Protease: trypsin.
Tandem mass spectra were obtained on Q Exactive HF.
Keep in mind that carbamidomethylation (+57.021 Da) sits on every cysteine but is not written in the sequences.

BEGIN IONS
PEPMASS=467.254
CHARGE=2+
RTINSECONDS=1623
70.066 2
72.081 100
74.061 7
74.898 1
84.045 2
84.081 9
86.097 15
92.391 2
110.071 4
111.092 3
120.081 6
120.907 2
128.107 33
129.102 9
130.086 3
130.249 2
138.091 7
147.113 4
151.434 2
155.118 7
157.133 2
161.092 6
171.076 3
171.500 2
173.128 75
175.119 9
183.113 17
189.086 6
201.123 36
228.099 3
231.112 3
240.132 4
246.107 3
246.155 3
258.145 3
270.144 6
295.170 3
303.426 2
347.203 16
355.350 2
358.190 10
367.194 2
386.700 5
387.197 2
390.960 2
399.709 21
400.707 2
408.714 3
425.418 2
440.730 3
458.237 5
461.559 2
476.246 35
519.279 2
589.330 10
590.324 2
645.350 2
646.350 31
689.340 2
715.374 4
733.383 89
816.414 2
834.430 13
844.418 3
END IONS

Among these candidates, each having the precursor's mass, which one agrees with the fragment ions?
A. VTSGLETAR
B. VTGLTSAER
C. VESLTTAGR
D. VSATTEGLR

A (VTSGLETAR). Counting the matched b and y ions gives 11 for A, 6 for B, 2 for C and 3 for D.

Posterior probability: 0.99
Interpreted peaks:
  72.081 imm V
  733.383 y7
  173.128 a2
  201.123 b2
  476.246 y4
  646.350 y6
  183.113 b2-H2O
  347.203 y3
  86.097 imm L/I
  834.430 y8
  358.190 y7-H2O++
  589.330 y5
  175.119 y1
  74.061 imm T
  161.092 internal-TS-CO
  270.144 b3-H2O
  189.086 internal-TS
  458.237 y4-H2O
  240.132 internal-SGL-H2O
  715.374 y7-H2O
  408.714 y8-H2O++
  246.107 internal-TSG
  295.170 y5++
  228.099 internal-TSG-H2O
  258.145 internal-SGL
  246.155 y2
  171.076 internal-TS-H2O
  367.194 y7++
  84.045 imm E-H2O
  816.414 y8-H2O